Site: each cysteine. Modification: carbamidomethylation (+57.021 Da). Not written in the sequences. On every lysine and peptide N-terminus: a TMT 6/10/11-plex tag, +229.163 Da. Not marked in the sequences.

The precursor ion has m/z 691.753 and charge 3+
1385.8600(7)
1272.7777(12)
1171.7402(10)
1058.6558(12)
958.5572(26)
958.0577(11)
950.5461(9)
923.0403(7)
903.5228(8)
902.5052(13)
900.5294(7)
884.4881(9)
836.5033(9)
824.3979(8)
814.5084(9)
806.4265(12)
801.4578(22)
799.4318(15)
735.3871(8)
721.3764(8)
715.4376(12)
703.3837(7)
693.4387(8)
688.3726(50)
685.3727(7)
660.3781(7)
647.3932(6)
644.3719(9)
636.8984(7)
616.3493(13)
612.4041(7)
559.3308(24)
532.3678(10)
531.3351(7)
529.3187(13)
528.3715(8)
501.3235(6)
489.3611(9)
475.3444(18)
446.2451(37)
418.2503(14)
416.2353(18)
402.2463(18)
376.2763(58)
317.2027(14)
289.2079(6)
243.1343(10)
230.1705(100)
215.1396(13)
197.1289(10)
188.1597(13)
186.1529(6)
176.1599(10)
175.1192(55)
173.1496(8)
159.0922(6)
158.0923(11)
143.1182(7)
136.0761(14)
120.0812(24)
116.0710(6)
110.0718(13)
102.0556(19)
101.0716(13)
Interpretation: SELELTLGKLEQVR
Reliability: 99%
Modifications: only the fixed ones
Formula: C86[13C]8H163N21[15N]2O28
Monoisotopic mass: 2072.2247 Da
Share of listed intensity explained: 60%
Cleavages seen: 12 of 13
Species: Mus musculus
Residues whose order the peaks leave open: L10-E11
Labelled peaks:
230.1705  intact tag
175.1192  y1
688.3726  b4
446.2451  b2
559.3308  b3
801.4578  b5
102.0556  imm(E)
402.2463  y3
317.2027  b1
418.2503  a2
101.0716  imm(Q)
215.1396  internal-LT
902.5052  b6
1058.6558  y7
1272.7777  y9
715.4376  b9++
158.0923  y1-NH3
197.1289  internal-LT-H2O
1171.7402  y8
243.1343  internal-EL
644.3719  y5
814.5084  y12++
884.4881  b6-H2O
836.5033  b11++
693.4387  y10++
528.3715  internal-LGK
636.8984  y9++
531.3351  a3
660.3781  a4
900.5294  b12++
1385.8600  y10
501.3235  y6++
289.2079  a1

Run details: This sample is of Mus musculus origin. The sample: material: skeletal muscle. The sample was digested using trypsin. Spectra from Q Exactive HF.